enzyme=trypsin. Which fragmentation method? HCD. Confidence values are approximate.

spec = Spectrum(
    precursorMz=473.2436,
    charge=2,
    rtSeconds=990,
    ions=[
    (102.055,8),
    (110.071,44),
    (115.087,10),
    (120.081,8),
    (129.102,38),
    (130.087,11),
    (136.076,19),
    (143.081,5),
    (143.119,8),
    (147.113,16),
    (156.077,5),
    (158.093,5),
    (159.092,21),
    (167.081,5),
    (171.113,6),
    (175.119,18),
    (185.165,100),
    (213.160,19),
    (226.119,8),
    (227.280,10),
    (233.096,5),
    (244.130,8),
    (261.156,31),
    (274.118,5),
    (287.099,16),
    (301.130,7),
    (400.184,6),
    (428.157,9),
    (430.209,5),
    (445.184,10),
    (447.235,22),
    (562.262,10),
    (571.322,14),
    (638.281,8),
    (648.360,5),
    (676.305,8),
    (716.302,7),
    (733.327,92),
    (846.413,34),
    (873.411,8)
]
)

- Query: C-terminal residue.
  Lysine [K].

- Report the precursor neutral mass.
  The calculation (m/z − 1.00728) × 2 returns 944.473 Da.

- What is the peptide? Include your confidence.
  VLGNDWNK (0.99)

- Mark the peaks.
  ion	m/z
y1-H2O	129.102
y1-NH3	130.087
int(LG-CO)	143.119
y1	147.113
W immonium	159.092
int(LG)	171.113
a2	185.165
b2	213.160
y2-NH3	244.130
y2	261.156
int(GND)	287.099
int(WN)	301.130
int(LGND)	400.184
y3-NH3	430.209
y3	447.235
y4	562.262
y5	676.305
y6-NH3	716.302
y6	733.327
y7	846.413

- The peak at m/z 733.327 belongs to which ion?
  At m/z 733.327: y6, corresponding to the last 6 residues (GNDWNK), charge 1+.

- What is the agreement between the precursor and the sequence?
  m/z calculated: 473.2431. Resulting error: +1.1 ppm.